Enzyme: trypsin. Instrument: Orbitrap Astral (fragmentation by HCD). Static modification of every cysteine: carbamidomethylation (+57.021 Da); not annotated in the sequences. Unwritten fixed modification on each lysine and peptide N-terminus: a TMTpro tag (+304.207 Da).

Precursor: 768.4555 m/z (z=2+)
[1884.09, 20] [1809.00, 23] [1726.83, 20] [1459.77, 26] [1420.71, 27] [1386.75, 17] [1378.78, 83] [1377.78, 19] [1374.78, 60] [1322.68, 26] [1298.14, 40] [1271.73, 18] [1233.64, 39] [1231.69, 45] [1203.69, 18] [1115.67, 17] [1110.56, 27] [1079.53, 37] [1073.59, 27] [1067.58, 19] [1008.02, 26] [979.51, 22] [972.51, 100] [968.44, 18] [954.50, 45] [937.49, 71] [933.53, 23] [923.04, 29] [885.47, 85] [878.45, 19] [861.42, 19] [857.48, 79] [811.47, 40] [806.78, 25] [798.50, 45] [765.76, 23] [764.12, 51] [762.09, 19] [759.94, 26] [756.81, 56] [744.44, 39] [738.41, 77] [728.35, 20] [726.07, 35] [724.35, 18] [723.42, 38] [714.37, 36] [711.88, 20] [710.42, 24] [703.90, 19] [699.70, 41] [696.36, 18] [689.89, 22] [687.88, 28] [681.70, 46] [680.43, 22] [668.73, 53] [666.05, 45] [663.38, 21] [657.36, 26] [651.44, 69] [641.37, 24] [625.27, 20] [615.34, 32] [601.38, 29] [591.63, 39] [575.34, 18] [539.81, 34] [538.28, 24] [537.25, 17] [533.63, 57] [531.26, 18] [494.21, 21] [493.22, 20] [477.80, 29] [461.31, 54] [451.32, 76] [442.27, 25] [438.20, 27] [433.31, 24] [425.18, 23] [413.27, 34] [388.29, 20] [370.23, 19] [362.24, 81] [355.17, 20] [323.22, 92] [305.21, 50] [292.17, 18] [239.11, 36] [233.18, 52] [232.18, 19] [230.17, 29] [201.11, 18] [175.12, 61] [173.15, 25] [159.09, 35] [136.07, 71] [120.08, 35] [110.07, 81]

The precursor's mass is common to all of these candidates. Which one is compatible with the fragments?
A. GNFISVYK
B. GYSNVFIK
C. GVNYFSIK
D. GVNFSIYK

Choose C, GVNYFSIK.

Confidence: 0.99
Fragment ions: 972.51: b6, 885.47: b5, 362.24: b1, 857.48: a5, 738.41: b4, 451.32: y1, 136.07: imm. Y, 651.44: y3, 461.31: b2, 305.21: whole tag, 798.50: y4, 954.50: b6-H2O, 120.08: imm. F, 759.94: prec-NH3++, 710.42: a4, 433.31: a2, 425.18: internal NYF, 1067.58: b7-H2O, 575.34: b3